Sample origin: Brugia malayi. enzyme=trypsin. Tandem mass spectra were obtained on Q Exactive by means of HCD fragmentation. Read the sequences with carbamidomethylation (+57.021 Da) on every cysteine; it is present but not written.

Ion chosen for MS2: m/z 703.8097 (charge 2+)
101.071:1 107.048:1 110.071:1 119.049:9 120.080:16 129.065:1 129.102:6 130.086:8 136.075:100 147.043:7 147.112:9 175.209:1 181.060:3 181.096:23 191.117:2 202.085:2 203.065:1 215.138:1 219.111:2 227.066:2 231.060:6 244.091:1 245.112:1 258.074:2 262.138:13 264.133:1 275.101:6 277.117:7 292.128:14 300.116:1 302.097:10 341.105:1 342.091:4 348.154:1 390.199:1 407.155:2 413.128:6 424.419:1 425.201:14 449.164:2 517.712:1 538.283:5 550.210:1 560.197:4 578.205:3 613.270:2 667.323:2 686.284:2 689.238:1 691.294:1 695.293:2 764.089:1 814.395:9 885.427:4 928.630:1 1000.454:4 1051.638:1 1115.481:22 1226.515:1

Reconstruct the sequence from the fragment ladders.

Charge 2+ and m/z 703.8097 put the neutral mass of the precursor at 1405.605 Da.

Reading from the C-terminal end, the y series starts at water plus a proton (19.018):
y1 147.112: +128.094 = K
y2 262.138: +115.026 = D
y3 425.201: +163.063 = Y
y4 538.283: +113.082 = L/I
y5 667.323: +129.040 = E
y6 814.395: +147.072 = F
y7 885.427: +71.032 = A
y8 1000.454: +115.027 = D
y9 1115.481: +115.027 = D
Step from the final y ion to the whole peptide (MH+): 291.13 = a gap consistent with Q + Y

b ladder (N-terminus first), start = proton (1.007):
b2 292.128: +291.121 = a gap consistent with Q + Y
b3 407.155: +115.027 = D

So far the sequence reads [291.121]DDAFELYDK, with masses in place of the unread parts. Each L may be isoleucine.

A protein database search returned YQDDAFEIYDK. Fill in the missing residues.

The gap of 291.121 is YQ, calculated 291.122.
The peptide's calculated mass is 1405.604 Da.

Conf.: 99%
Peaks accounted for: {"imm Y": 136.075, "y9": 1115.481, "imm F": 120.080, "b2": 292.128, "y3": 425.201, "y2": 262.138, "int DDA": 302.097, "y6": 814.395, "y1": 147.112, "y1-NH3": 130.086, "int FE": 277.117, "y1-H2O": 129.102, "int DD": 231.060, "b2-NH3": 275.101, "y4": 538.283, "y8": 1000.454, "y7": 885.427, "int AF": 219.111, "int AF-CO": 191.117, "y10-H2O^2": 613.270, "parent-NH3^2": 695.293, "b3": 407.155, "y5": 667.323, "int DDAF": 449.164, "int FEI": 390.199, "y10-NH3": 1226.515, "int DD-CO": 203.065, "int AFE": 348.154, "int QD": 244.091, "imm Q": 101.071, "y2-NH3": 245.112, "a2": 264.133}